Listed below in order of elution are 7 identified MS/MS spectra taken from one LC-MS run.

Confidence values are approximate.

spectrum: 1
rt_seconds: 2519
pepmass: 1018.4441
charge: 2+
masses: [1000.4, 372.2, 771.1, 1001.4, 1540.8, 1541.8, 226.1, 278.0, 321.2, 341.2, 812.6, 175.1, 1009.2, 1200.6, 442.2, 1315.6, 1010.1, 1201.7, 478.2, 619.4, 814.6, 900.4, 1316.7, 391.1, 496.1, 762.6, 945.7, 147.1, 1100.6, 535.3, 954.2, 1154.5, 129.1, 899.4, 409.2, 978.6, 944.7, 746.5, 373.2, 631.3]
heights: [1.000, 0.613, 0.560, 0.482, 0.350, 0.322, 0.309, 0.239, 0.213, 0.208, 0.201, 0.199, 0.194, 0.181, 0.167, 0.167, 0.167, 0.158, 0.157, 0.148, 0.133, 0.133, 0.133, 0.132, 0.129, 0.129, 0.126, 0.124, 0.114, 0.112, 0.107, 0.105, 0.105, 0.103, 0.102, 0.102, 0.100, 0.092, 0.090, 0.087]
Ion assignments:
1000.4 → y8
372.2 → y3
771.1 → y13++
1001.4 → y8 M+1
1540.8 → y13
1541.8 → y13 M+1
278.0 → b3
1009.2 → parent-H2O++
1200.6 → y10
1315.6 → y11
1201.7 → y10 M+1
478.2 → b5-H2O
814.6 → y14++
1316.7 → y11 M+1
391.1 → b4-H2O
496.1 → b5
147.1 → y1
535.3 → y4
129.1 → y1-H2O
899.4 → y7
409.2 → b4
373.2 → y3 M+1
631.3 → y5-H2O
Top candidate: SCSMSPQDTVTSYNYPQK
Certainty: strong, 90%

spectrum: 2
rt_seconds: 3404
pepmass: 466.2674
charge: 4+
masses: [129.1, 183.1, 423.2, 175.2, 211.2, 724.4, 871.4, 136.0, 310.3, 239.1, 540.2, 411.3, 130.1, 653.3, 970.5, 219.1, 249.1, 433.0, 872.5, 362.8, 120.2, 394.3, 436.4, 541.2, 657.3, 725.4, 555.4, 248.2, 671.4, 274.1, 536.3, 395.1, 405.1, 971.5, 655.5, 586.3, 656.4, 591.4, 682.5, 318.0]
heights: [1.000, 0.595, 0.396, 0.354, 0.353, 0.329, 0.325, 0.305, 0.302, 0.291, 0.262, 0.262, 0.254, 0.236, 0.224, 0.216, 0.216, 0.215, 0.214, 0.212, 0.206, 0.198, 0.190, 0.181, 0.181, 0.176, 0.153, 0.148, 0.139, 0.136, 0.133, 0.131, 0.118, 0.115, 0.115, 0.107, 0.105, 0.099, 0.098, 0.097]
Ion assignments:
423.2 → b4
175.2 → y1
211.2 → a2
724.4 → y6
871.4 → y7
310.3 → b3
239.1 → b2
540.2 → y4
411.3 → y3
653.3 → y5
970.5 → y8
872.5 → y7 M+1
362.8 → y6++
394.3 → y10+++ or y3-NH3
436.4 → y7++
725.4 → y6 M+1
274.1 → y2
405.1 → b4-H2O
971.5 → y8 M+1
682.5 → b6
Top candidate: HTALMKPIVFALEHVR
Certainty: very strong, 99%
PTMs: none
Share of listed intensity explained: 51%

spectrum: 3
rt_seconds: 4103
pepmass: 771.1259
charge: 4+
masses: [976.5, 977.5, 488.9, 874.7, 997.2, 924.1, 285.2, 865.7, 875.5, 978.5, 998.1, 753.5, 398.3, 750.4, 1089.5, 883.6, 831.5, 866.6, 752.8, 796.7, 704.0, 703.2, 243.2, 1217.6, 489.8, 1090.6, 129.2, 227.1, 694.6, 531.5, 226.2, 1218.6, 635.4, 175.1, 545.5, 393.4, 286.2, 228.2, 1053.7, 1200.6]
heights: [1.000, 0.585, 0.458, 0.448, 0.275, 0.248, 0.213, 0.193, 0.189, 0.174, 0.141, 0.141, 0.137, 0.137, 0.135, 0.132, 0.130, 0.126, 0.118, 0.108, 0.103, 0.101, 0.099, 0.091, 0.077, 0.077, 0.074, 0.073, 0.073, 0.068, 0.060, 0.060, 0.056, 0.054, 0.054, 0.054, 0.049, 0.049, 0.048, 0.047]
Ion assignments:
976.5 → y8
977.5 → y8 M+1
488.9 → y8++
874.7 → b16-H2O++
997.2 → b18++
924.1 → b17-H2O++
285.2 → b2
398.3 → b3
750.4 → y6
1089.5 → y9
883.6 → b16++
752.8 → b13++
796.7 → b14++
1217.6 → y10
1090.6 → y9 M+1
531.5 → b14+++
1218.6 → y10 M+1
635.4 → y5
175.1 → y1
545.5 → y9++
393.4 → y3
1053.7 → b19++
1200.6 → y10-NH3
Top candidate: FHIYNGTRPCESVSSSVQLPEDELFAR
Certainty: strong, 90%

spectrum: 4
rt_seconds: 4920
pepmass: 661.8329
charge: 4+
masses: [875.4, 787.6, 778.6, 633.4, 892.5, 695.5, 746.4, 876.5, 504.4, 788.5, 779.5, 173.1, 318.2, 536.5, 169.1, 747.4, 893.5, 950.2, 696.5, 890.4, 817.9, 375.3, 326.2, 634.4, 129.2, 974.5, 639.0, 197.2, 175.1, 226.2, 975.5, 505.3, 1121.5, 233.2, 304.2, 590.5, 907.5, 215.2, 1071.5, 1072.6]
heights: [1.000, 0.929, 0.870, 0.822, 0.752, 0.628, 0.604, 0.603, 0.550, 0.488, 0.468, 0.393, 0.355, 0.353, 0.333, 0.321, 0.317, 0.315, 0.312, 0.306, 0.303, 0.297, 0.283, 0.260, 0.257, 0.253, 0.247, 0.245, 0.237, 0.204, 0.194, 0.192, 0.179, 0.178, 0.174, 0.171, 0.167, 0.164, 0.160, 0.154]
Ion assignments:
875.4 → y7
787.6 → b13++
778.6 → b13-H2O++
633.4 → y5
695.5 → b11++
746.4 → y6
876.5 → y7 M+1
504.4 → y4
536.5 → y9++
747.4 → y6 M+1
950.2 → b16++
890.4 → b7
375.3 → y3
326.2 → b2-NH3
634.4 → y5 M+1
129.2 → a1
974.5 → y8
639.0 → b10++
175.1 → y1
975.5 → y8 M+1
505.3 → y4 M+1
1071.5 → y9
Top candidate: RWMEACLKEELPSPVELEESLR
Certainty: strong, 90%

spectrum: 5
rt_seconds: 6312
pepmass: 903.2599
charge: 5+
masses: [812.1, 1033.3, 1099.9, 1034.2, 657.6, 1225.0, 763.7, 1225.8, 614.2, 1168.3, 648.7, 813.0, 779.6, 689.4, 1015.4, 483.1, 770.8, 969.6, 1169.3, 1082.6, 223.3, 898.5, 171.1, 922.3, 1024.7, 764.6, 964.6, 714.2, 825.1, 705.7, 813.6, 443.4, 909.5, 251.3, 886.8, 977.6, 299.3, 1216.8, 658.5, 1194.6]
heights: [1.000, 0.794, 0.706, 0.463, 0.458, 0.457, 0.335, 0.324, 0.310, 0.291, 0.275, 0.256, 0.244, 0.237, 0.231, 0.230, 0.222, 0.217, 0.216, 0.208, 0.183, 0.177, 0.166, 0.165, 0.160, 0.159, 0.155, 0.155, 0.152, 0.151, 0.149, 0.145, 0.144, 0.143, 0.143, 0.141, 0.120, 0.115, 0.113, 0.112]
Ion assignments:
812.1 → y14++
1033.3 → y18++
657.6 → b11++
1225.0 → b21++
763.7 → y13++
614.2 → b10++
1168.3 → b20++
770.8 → b13++
223.3 → a2
922.3 → b16++
964.6 → b8 or y8
714.2 → b12++
251.3 → b2
886.8 → b15++
1194.6 → y10
Top candidate: HILRPYLAFDSILCEALQHNLPPFTPPPHTEDSVYPMPR
Certainty: strong, 90%

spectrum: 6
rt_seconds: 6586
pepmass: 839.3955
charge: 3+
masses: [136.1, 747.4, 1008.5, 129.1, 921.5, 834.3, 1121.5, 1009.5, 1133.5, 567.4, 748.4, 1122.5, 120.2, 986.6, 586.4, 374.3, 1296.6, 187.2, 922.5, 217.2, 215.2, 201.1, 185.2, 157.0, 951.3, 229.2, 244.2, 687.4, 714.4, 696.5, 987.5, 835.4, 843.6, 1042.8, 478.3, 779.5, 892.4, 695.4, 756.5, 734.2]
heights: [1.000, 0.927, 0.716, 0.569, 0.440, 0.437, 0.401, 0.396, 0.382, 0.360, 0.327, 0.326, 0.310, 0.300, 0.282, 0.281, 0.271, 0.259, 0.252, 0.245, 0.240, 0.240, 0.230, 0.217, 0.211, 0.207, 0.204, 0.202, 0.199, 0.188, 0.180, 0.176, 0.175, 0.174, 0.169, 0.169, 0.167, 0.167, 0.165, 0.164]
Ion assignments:
136.1 → imm Y
747.4 → y7
1008.5 → y10
921.5 → y9
834.3 → y8
1121.5 → y11
1009.5 → y10 M+1
1133.5 → b12
567.4 → b12++
748.4 → y7 M+1
1122.5 → y11 M+1
374.3 → y7++
1296.6 → b13
922.5 → y9 M+1
217.2 → b2
157.0 → y1-H2O
687.4 → b8
835.4 → y8 M+1
478.3 → y4
Top candidate: SESGGLGVSMVEYVLSSSPGDSCLR
Certainty: strong, 90%

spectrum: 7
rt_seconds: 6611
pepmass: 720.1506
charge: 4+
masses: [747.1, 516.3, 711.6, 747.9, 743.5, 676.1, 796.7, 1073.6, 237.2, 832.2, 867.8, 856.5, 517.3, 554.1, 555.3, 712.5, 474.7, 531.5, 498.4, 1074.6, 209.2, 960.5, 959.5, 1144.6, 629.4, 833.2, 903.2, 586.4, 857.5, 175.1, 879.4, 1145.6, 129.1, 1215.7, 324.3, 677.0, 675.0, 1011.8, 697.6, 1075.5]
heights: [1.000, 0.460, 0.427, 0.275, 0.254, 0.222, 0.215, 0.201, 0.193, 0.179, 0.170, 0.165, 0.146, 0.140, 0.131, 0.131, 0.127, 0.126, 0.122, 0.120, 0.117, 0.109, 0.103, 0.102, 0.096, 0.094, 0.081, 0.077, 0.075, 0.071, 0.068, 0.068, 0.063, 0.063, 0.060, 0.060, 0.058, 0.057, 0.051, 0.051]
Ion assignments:
747.1 → b14++
516.3 → y4
711.6 → b13++
743.5 → y6
676.1 → b12++
796.7 → b15++
1073.6 → y9
237.2 → b2
832.2 → b16++
867.8 → b17++
856.5 → y7
517.3 → y4 M+1
554.1 → b10++
474.7 → b13+++
531.5 → b15+++
498.4 → b14+++ or y4-H2O
1074.6 → y9 M+1
209.2 → a2
960.5 → b19++
959.5 → y8
1144.6 → y10
629.4 → y5
903.2 → b18++
857.5 → y7 M+1
175.1 → y1
1145.6 → y10 M+1
1215.7 → y11
675.0 → b20+++
1011.8 → b20++
Top candidate: HVSPLIGRFVPFAAVAAANCINIPLMR
Certainty: strong, 90%

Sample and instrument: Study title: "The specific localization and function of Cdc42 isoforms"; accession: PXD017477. Sample from Homo sapiens. GFP-Trap pull-down from transfected HEK cell lysates, on-bead trypsin/LysC digestion, C18 StageTip desalting; nanoLC C18 50 cm, 100 min gradient, Orbitrap Fusion with HCD and ion-trap MS/MS; Sequest HT/Proteome Discoverer search results (.msf). Recorded for this sample: strain: HEK; material: cell lysate; extract: GFP-Trap immunoprecipitation, on-bead trypsin/LysC digest; time: 2 days after transfection. The peptides come from proteins digested with trypsin. The fragmentation method was HCD, and the measurements were made on Orbitrap Fusion. Fragment m/z values are accurate only to about 0.5.